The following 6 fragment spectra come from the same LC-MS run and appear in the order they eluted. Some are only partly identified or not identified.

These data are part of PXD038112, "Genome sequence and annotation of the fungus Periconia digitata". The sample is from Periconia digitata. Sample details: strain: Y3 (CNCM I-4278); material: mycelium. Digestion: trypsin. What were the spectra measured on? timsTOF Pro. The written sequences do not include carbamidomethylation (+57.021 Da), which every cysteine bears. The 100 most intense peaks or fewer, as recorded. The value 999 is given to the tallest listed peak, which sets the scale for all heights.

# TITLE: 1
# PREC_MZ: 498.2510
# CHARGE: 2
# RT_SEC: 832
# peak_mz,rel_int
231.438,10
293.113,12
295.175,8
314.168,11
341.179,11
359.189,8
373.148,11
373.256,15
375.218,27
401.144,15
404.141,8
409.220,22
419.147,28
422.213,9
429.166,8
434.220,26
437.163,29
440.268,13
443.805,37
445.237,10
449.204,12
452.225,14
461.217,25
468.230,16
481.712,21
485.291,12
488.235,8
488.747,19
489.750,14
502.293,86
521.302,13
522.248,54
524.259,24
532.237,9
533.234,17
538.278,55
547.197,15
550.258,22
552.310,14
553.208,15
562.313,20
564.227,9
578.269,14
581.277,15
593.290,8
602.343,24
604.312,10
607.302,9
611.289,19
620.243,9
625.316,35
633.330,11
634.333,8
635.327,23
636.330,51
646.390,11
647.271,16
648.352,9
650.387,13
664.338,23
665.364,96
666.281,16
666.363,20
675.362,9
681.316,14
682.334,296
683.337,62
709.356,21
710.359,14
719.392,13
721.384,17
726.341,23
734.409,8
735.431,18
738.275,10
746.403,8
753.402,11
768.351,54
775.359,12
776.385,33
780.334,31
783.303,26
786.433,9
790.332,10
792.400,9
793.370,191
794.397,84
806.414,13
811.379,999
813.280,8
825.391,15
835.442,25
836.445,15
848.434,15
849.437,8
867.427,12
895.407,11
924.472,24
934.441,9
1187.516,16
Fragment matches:
375.218 y(3)+ +IDK
538.278 y(4)+ +Y
625.316 y(5)+ +S
682.334 y(6)+ +G
811.379 y(7)+ +E
924.472 y(8)+ +I
314.168 b(3)+ +AIE
607.302 y(5)-H2O+
664.338 y(6)-H2O+
793.370 y(7)-H2O+
437.163 EGSY internal
683.337 y(6)+ isotope
Suggested sequence: AIEGSYIDK (confidence 0.99)
From protein: Small ribosomal subunit protein uS17 N-terminal domain-containing protein (PDIGIT_LOCUS10687, A0A9W4ULL6); Protein positions: 51-59; Taxon: Periconia digitata; Precursor neutral mass: 994.487 Da

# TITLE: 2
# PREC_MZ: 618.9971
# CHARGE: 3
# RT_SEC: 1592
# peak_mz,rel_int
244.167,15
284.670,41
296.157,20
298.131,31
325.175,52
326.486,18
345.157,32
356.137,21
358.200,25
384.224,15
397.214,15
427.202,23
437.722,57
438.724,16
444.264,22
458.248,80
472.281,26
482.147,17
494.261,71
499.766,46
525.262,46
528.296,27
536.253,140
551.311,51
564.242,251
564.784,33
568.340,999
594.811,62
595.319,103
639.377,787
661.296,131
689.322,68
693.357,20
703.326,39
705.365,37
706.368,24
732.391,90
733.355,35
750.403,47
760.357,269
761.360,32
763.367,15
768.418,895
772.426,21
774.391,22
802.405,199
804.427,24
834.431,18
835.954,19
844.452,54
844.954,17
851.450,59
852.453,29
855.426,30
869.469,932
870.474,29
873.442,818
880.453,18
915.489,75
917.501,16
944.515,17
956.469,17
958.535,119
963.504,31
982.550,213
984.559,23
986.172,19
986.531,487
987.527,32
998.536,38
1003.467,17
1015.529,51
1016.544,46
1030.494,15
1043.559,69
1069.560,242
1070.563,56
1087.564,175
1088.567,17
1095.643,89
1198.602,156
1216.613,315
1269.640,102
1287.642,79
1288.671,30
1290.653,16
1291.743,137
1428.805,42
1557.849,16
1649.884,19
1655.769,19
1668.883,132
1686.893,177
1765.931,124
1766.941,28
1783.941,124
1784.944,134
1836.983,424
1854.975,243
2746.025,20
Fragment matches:
244.167 y(2)+ +PK
358.200 y(3)+ +N
568.340 y(5)+ +PI
284.670 y(5)++
639.377 y(6)+ +A
768.418 y(7)+ +E
869.469 y(8)+ +T
982.550 y(9)+ +L
1095.643 y(10)+ +L
1291.743 y(12)+ +PV
1428.805 y(13)+ +H
1557.849 y(14)+ +E
1686.893 y(15)+ +E
1783.941 y(16)+ +P
595.319 y(16)+++
564.242 b(5)+
661.296 b(6)+ +P
760.357 b(7)+ +V
873.442 b(8)+ +L
986.531 b(9)+ +L
1087.564 b(10)+ +T
1216.613 b(11)+ +E
1287.642 b(12)+ +A
551.311 y(5)-NH3+
750.403 y(7)-H2O+
851.450 y(8)-H2O+
1668.883 y(15)-H2O+
1765.931 y(16)-H2O+
855.426 b(8)-H2O+
1069.560 b(10)-H2O+
1198.602 b(11)-H2O+
1269.640 b(12)-H2O+
958.535 a(9)+
1854.975 precursor+
689.322 PEEHPV internal
761.360 b(7)+ isotope
852.453 y(8)-H2O+ isotope
870.474 y(8)+ isotope
987.527 b(9)+ isotope
1070.563 b(10)-H2O+ isotope
1088.567 b(10)+ isotope
1766.941 y(16)-H2O+ isotope
1784.944 y(16)+ isotope
Suggested sequence: APEEHPVLLTEAPINPK (confidence 0.99)
From protein: Actin (PDIGIT_LOCUS6781, A0A9W4UG78); Protein positions: 97-113; Taxon: Periconia digitata; Precursor neutral mass: 1853.969 Da

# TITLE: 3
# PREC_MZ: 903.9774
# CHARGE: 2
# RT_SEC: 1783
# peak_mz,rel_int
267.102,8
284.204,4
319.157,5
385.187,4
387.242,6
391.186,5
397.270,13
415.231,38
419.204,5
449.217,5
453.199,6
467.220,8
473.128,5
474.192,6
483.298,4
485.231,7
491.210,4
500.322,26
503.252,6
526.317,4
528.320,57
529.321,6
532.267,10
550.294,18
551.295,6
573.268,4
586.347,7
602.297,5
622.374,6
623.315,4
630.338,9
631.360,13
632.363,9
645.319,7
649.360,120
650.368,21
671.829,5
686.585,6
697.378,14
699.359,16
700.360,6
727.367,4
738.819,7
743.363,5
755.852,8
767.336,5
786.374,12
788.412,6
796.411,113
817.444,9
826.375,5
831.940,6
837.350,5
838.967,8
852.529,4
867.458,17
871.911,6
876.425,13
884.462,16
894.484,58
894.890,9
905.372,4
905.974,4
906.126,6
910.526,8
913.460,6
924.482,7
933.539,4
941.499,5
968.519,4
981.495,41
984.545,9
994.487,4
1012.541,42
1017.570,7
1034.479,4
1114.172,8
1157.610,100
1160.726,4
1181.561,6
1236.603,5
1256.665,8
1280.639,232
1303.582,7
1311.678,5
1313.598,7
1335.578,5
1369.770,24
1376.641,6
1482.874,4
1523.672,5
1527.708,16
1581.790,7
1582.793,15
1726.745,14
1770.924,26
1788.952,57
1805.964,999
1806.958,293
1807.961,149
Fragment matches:
876.425 y(8)+
1157.610 y(11)+ +PAI
1256.665 y(12)+ +V
1369.770 y(13)+ +L
838.967 y(16)++ +HGL
267.102 b(2)+ +EH
550.294 b(5)+ +GLL
649.360 b(6)+ +V
817.444 b(8)+ +PA
532.267 y(5)-NH3+
645.319 y(6)-H2O+
419.204 b(4)-H2O+
631.360 b(6)-H2O+
894.484 precursor-H2O++
1805.964 precursor+
551.295 b(5)+ isotope
632.363 b(6)-H2O+ isotope
650.368 b(6)+ isotope
1806.958 precursor+ isotope
1807.961 precursor+ 2nd isotope
Suggested sequence: EHGLLVPAINVNDSVTK as its M+1 isotope (confidence 0.80); alternatively none of these (confidence 0.20)
Precursor neutral mass: 1805.940 Da (M+1 peak)

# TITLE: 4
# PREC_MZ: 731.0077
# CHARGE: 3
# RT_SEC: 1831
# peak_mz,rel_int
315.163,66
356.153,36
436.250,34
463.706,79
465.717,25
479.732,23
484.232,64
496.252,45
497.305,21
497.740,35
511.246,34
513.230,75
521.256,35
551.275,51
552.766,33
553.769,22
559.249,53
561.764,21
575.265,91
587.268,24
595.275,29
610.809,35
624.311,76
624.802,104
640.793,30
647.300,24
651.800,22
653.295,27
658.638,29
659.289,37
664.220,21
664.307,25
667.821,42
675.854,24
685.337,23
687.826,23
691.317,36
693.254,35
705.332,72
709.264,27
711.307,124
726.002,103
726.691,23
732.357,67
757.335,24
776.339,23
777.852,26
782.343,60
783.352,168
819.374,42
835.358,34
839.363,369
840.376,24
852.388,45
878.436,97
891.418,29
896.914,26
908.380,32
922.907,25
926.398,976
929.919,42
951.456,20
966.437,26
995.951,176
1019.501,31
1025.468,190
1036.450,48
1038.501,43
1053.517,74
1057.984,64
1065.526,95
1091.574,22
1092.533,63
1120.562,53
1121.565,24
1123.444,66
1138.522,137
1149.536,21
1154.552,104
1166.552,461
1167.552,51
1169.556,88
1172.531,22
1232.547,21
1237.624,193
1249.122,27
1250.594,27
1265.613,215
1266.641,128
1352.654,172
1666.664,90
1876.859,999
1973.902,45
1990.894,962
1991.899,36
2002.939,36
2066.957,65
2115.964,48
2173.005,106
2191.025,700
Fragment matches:
436.250 y(4)+
551.275 y(5)+ +D
711.307 y(6)+ +C
356.153 y(6)++
782.343 y(7)+ +A
839.363 y(8)+ +G
926.398 y(9)+ +S
463.706 y(9)++
1025.468 y(10)+ +V
513.230 y(10)++
1172.531 y(11)+ +F
776.339 y(14)++ +HNQ
1876.859 y(17)+ +PLD
1990.894 y(18)+ +N
995.951 y(18)++
315.163 b(3)+ +SIN
891.418 b(8)+
1019.501 b(9)+ +Q
1166.552 b(10)+ +F
1265.613 b(11)+ +V
1352.654 b(12)+ +S
705.332 b(13)++ +G
1973.902 b(18)+
908.380 y(9)-H2O+
929.919 y(17)-H2O++
1149.536 b(10)-NH3+
575.265 b(10)-NH3++
624.311 b(11)-H2O++
624.802 b(11)-NH3++
667.821 b(12)-H2O++
1237.624 a(11)+
1167.552 b(10)+ isotope
1991.899 y(18)+ isotope
Suggested sequence: SINPLDHNQFVSGACDAFAK (confidence 0.99)
From protein: Uncharacterized protein (PDIGIT_LOCUS14383, A0A9W4US69); Protein positions: 201-220; Taxon: Periconia digitata; Precursor neutral mass: 2190.001 Da

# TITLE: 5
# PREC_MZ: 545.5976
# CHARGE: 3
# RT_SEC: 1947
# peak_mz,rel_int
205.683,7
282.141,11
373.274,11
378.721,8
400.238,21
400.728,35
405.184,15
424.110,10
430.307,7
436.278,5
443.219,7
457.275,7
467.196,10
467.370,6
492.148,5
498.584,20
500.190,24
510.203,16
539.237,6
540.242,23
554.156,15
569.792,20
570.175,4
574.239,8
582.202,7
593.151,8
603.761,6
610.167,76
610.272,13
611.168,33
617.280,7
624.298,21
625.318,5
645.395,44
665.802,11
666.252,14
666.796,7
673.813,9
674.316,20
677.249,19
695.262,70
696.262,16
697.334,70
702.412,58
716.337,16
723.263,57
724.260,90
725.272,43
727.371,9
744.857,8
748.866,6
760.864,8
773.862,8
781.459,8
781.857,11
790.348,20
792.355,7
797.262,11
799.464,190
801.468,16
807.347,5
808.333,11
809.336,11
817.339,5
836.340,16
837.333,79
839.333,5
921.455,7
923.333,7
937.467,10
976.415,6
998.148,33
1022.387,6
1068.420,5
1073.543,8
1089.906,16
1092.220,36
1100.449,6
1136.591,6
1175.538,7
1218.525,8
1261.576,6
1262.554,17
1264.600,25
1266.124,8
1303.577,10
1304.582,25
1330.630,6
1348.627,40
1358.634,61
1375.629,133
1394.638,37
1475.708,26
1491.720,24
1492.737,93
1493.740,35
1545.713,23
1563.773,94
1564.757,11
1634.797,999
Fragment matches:
373.274 y(3)+ +LLK
430.307 y(4)+ +G
645.395 y(7)+ +GGT
702.412 y(8)+ +G
799.464 y(9)+ +P
400.238 y(9)++
1264.600 y(13)+
697.334 y(14)++ +E
1492.737 y(15)+ +V
1563.773 y(16)+ +A
610.167 b(6)+
723.263 b(7)+ +I
836.340 b(8)+ +L
1375.629 b(15)+
781.459 y(9)-H2O+
624.298 y(13)-NH3++
1475.708 y(15)-NH3+
773.862 y(16)-NH3++
695.262 a(7)+
1634.797 precursor+
611.168 b(6)+ isotope
696.262 a(7)+ isotope
1493.740 y(15)+ isotope
Suggested sequence: AAVEEGILPGGGTGLLK plus an iron(III) ion in place of three protons (+52.911 Da), site not determined (confidence 0.90)
From protein: Heat shock protein 60 (PDIGIT_LOCUS6736, A0A9W4UG47); Protein positions: 437-453; Taxon: Periconia digitata; Precursor neutral mass: 1633.771 Da

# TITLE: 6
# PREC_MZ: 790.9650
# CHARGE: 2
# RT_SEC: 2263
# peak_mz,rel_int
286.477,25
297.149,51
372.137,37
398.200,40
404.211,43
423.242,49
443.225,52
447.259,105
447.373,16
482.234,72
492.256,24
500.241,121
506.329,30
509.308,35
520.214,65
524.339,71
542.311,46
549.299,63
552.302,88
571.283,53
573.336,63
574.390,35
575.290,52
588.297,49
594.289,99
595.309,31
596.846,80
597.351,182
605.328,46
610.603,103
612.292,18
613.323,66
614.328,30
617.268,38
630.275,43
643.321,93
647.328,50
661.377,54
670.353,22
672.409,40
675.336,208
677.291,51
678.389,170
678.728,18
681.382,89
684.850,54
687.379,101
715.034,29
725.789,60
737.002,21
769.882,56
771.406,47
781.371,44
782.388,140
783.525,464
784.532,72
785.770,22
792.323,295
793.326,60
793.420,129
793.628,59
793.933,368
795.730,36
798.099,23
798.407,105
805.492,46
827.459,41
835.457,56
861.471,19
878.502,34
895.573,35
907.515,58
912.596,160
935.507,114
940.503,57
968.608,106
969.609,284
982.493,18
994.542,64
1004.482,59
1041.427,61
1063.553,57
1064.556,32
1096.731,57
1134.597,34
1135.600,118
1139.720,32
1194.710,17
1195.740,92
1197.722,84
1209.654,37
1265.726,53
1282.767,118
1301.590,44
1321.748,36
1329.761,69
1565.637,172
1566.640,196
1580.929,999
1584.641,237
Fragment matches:
783.525 y(7)+
968.608 y(9)+ +GQ
1195.740 y(12)+ +GGI
1282.767 y(13)+ +S
443.225 b(6)+
500.241 b(7)+ +G
613.323 b(8)+ +I
670.353 b(9)+ +G
798.407 b(10)+ +Q
1321.748 b(15)+
1265.726 y(13)-NH3+
482.234 b(7)-H2O+
595.309 b(8)-H2O+
781.371 b(10)-NH3+
1580.929 precursor+
614.328 b(8)+ isotope
784.532 y(7)+ isotope
Suggested sequence: VAGASGGIGQPLSLLLK (confidence 0.99)
From protein: Malate dehydrogenase (PDIGIT_LOCUS6296, A0A9W4XIV3); Protein positions: 6-22; Taxon: Periconia digitata; Precursor neutral mass: 1579.915 Da